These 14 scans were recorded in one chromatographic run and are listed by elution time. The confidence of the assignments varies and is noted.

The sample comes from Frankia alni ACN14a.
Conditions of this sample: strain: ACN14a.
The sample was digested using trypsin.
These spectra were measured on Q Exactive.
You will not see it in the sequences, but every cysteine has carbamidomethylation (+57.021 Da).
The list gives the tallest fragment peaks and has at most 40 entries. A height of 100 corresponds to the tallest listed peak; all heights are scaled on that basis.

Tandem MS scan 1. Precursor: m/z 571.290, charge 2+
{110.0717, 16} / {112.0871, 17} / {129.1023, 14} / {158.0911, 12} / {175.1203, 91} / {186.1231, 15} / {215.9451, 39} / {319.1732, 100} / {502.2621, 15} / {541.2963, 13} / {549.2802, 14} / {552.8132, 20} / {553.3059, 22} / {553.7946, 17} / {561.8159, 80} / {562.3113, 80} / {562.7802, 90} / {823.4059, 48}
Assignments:
  110.0717 imm H
  112.0871 imm R-NH3
  158.0911 y1-NH3
  175.1203 y1
  319.1732 y3
  562.3113 b5-NH3
  562.7802 precursor-NH3^2
  823.4059 b7
Assignment: RITHAEDGSR
Estimated confidence: 35%
Also possible: none of these (65%)

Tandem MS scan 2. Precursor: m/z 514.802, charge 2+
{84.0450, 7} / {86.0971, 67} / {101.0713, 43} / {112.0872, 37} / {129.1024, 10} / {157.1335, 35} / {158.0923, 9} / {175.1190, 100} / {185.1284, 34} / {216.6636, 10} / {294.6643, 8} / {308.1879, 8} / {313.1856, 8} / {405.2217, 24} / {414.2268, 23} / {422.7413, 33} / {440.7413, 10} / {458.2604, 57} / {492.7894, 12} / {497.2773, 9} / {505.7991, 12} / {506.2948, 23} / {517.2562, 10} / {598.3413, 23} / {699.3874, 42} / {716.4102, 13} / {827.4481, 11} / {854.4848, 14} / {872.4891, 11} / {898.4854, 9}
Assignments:
  84.0450 imm Q-NH3
  86.0971 imm L/I
  101.0713 imm Q
  112.0872 imm R-NH3
  157.1335 a2
  158.0923 y1-NH3
  175.1190 y1
  185.1284 b2
  308.1879 y5^2
  313.1856 b3
  422.7413 y7^2
  458.2604 y8^2
  505.7991 precursor-H2O^2
  598.3413 y5-NH3
  699.3874 y6-NH3
  716.4102 y6
  827.4481 y7-NH3
  854.4848 b8
  898.4854 y8-NH3
Assignment: LAQTGQVRR
Estimated confidence: 90%
Explained intensity: 79%; Bonds covered: 5 of 8; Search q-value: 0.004; Protein: Uncharacterized protein (FRAAL1481, Q0RQN6)

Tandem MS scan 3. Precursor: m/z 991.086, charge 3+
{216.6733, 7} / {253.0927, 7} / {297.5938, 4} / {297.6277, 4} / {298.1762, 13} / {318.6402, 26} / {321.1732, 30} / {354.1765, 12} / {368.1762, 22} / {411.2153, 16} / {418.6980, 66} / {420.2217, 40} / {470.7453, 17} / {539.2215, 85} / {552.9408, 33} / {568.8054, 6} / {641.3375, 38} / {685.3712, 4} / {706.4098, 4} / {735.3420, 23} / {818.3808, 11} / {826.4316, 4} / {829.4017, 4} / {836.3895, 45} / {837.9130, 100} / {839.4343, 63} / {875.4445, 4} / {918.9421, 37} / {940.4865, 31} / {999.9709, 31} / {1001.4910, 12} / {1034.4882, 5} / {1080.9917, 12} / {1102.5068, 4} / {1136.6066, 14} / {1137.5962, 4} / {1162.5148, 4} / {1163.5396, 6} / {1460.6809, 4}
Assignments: none made
Assignment: not identified

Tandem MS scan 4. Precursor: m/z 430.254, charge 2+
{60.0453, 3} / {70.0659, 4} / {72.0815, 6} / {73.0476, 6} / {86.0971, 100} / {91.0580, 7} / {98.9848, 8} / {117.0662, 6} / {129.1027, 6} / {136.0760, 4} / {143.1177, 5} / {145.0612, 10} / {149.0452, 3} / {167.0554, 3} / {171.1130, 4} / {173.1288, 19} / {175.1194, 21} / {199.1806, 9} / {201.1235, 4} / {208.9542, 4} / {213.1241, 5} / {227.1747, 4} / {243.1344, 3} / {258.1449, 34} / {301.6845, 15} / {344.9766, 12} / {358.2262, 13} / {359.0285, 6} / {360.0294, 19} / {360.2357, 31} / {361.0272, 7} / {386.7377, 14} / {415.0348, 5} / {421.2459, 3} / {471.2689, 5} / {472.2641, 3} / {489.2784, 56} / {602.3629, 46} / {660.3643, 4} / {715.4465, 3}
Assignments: none made
Assignment: no confident match

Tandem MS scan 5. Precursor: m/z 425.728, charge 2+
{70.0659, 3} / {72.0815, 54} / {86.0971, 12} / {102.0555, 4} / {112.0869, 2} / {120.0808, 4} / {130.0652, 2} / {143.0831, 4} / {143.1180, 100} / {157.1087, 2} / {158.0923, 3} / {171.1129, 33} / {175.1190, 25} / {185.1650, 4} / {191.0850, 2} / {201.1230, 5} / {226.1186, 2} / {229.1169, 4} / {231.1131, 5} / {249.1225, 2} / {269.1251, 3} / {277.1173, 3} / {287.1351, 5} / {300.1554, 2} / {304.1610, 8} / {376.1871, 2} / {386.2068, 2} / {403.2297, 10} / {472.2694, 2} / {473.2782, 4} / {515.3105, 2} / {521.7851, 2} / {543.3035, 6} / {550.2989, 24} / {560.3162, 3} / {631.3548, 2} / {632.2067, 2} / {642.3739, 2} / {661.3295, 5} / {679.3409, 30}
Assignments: none made
Assignment: unknown

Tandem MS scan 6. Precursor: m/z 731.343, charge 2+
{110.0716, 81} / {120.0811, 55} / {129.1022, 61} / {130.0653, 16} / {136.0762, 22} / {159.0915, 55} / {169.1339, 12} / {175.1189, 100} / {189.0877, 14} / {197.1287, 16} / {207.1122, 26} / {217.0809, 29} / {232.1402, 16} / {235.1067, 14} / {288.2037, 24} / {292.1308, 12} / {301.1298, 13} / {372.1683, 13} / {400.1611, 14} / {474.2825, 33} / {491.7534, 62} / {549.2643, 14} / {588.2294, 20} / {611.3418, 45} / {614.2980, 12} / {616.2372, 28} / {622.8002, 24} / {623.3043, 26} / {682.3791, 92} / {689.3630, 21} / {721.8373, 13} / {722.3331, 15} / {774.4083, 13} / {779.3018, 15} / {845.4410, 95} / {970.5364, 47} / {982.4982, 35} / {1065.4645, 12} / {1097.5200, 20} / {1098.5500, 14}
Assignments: none made
Assignment: no confident match
A peptide near this m/z would explain some peaks: TDFDHYAHWLR/2 at m/z 730.84, with y1 175.1189, b2 217.0809, y2 288.2037, y3 474.2825, y4 611.3418, b5 616.2372, y5 682.3791, b6 779.3018, y6 845.4410, y7 982.4982, y8 1097.5200

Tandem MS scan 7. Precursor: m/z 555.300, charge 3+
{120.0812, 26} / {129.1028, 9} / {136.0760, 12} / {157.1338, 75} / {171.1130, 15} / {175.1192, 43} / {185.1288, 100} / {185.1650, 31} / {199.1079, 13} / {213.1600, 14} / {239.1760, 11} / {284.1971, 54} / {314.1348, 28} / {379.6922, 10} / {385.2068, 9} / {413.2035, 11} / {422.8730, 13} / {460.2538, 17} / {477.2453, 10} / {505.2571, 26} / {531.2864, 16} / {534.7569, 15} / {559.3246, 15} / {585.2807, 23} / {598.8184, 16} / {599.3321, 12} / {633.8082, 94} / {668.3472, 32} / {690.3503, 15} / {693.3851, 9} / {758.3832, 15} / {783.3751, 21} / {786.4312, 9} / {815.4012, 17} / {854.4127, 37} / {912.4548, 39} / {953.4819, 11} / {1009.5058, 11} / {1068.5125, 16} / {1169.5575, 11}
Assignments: none made
Assignment: none found
A peptide near this m/z would explain some peaks: ALVLPTDVADHAAVDR/3 at m/z 554.97, with y1 175.1192, b2 185.1288, b3 284.1971, y4 460.2538, y5 531.2864, y6 668.3472, y7 783.3751, y8 854.4127, y9 953.4819, y10 1068.5125, y11 1169.5575

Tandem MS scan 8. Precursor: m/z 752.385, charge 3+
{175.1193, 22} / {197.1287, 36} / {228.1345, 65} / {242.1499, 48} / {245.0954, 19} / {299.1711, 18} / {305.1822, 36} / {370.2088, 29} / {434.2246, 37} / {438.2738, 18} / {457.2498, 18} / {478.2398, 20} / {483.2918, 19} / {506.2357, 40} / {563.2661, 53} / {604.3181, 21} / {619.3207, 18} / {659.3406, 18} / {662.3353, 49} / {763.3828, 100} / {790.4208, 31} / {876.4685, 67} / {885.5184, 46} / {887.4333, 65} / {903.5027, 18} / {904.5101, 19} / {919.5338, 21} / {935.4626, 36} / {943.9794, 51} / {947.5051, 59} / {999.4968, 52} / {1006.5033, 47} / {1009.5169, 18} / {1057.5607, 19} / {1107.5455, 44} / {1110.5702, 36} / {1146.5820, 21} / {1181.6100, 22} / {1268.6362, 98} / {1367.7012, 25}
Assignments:
  175.1193 y1
  242.1499 b3
  299.1711 b4
  885.5184 y9
Assignment: AAVGPGDM[+15.9949]LVQPM[+15.9949]APAGVSTVVR
Estimated confidence: 35%
Also possible: none of these (65%)

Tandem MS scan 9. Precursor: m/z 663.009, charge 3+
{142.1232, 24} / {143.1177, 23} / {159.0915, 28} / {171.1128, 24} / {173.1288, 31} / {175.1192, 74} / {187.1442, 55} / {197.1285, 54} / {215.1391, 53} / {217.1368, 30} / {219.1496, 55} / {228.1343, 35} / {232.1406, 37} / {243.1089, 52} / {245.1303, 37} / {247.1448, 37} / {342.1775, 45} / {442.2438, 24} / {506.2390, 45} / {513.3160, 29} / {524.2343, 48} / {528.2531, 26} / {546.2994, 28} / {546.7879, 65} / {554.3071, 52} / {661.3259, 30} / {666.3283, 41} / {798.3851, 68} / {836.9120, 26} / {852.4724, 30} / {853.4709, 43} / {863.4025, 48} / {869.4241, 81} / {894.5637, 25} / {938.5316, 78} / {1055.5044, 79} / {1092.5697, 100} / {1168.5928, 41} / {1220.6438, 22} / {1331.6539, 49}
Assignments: none made
Assignment: no peptide assigned

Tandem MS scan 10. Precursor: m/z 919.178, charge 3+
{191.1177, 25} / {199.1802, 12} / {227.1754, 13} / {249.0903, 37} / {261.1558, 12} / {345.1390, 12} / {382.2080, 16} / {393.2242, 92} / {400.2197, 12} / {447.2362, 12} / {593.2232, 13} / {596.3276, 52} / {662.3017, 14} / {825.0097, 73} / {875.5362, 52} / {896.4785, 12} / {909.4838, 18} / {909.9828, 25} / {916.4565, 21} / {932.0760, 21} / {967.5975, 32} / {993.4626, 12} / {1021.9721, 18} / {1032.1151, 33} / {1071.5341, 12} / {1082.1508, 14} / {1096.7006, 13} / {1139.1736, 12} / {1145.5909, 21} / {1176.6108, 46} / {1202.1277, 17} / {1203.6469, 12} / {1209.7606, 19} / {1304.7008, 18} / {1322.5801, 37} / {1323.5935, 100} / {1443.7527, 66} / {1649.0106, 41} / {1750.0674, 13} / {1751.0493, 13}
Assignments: none made
Assignment: no peptide assigned

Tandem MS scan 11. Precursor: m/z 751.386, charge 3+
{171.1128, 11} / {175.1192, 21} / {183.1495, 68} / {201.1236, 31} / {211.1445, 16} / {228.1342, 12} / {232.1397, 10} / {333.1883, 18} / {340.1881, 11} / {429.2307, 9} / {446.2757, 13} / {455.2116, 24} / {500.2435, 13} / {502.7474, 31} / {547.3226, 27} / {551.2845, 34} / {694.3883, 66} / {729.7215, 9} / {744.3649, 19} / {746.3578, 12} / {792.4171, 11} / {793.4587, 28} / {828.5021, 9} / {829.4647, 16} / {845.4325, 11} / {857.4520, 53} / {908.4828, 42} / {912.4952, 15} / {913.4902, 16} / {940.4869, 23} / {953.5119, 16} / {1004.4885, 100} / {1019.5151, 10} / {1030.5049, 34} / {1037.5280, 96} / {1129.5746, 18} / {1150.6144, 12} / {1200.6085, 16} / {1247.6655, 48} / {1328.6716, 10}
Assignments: none made
Assignment: none found
A peptide near this m/z would explain some peaks: DIDRPFLM[+15.9949]PIEDVFTITGR/3 at m/z 751.05, with y1 175.1192, y2 232.1397, y3 333.1883, y4 446.2757, b4 500.2435, y5 547.3226, y6 694.3883, b6 744.3649, y7 793.4587, b7 857.4520, y8 908.4828, b8 1004.4885, y9 1037.5280, y10 1150.6144, y11 1247.6655

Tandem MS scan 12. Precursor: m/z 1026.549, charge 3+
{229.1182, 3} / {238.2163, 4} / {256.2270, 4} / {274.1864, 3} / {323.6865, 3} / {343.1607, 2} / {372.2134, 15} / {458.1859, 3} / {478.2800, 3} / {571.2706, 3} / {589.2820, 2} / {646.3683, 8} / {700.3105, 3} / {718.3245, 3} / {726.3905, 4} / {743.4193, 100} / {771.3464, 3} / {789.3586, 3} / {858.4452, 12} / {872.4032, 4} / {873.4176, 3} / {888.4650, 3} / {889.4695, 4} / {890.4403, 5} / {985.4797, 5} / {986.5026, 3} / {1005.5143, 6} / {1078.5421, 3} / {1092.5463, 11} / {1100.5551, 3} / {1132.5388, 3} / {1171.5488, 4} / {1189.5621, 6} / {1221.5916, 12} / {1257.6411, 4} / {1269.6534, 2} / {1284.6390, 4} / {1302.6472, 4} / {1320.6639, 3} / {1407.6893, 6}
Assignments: none made
Assignment: unknown

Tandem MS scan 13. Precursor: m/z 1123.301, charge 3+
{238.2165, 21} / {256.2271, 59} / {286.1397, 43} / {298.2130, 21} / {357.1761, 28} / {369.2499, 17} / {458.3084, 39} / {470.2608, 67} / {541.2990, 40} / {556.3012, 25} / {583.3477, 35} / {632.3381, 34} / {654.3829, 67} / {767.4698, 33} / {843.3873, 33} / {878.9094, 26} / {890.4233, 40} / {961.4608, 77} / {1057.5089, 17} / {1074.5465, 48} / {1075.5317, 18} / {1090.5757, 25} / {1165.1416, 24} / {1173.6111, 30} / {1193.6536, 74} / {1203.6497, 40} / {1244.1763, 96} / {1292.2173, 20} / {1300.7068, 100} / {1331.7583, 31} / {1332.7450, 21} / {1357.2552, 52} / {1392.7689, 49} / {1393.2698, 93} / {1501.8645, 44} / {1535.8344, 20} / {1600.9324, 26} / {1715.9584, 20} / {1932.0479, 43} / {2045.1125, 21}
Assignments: none made
Assignment: no confident match
A peptide near this m/z would explain some peaks: AILGDIAILTGGQVISEDVGLKLESTSLDLLGR/3 at m/z 1122.97, with b3 298.2130, y4 458.3084, b5 470.2608, b6 583.3477, b7 654.3829, b8 767.4698, y10 1090.5757, y12 1331.7583, y14 1501.8645, y15 1600.9324, y16 1715.9584, y19 2045.1125

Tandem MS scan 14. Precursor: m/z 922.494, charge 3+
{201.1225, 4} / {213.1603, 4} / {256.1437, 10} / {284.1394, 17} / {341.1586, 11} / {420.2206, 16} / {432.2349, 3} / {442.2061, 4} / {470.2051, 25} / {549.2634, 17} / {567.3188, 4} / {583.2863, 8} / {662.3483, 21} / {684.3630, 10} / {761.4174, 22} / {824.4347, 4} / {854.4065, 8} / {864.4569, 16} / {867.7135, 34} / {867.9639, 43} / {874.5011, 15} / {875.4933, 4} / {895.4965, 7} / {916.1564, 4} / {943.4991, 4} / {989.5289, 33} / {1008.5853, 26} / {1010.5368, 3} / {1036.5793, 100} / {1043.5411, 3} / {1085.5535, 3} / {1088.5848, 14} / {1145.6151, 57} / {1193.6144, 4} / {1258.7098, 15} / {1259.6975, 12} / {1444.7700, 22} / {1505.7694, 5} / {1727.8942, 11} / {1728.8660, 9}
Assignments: none made
Assignment: unassigned
A peptide near this m/z would explain some peaks: VLAERDPAALPWGELGVDIVIESTGR/3 at m/z 921.83, with b2 213.1603, y4 420.2206, y5 549.2634, y6 662.3483, b6 684.3630, y7 761.4174, y8 874.5011, y9 989.5289, b10 1036.5793, y11 1145.6151, y14 1444.7700, b14 1505.7694, y16 1727.8942